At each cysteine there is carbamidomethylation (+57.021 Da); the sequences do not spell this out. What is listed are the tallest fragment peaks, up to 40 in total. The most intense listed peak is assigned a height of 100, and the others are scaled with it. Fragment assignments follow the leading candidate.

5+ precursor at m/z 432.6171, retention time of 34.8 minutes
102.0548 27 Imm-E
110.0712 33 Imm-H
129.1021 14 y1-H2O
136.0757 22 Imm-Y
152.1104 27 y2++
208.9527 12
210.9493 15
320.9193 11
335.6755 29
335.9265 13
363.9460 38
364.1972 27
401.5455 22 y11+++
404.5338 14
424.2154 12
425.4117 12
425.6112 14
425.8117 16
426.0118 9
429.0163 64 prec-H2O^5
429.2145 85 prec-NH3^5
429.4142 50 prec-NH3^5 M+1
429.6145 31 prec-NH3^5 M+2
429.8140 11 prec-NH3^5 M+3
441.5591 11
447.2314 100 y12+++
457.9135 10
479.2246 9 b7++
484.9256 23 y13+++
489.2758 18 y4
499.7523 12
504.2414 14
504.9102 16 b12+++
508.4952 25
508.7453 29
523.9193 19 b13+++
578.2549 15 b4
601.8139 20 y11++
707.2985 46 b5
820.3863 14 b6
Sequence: YREEELHNLRGDGTGERK - high
Modified residues: none
Matched intensity: 67%
Bond coverage: 8 of 17
Measured neutral mass: 2158.049 Da
Order not shown by the fragments: Y1-E4, N8-D12, G15-E16, R17-K18

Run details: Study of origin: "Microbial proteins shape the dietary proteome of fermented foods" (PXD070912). Conditions of this sample: material: tempeh; extract: SDS lysate, S-Trap tryptic peptides. For digestion, trypsin was used. Data were collected with HCD fragmentation on Orbitrap Exploris 480.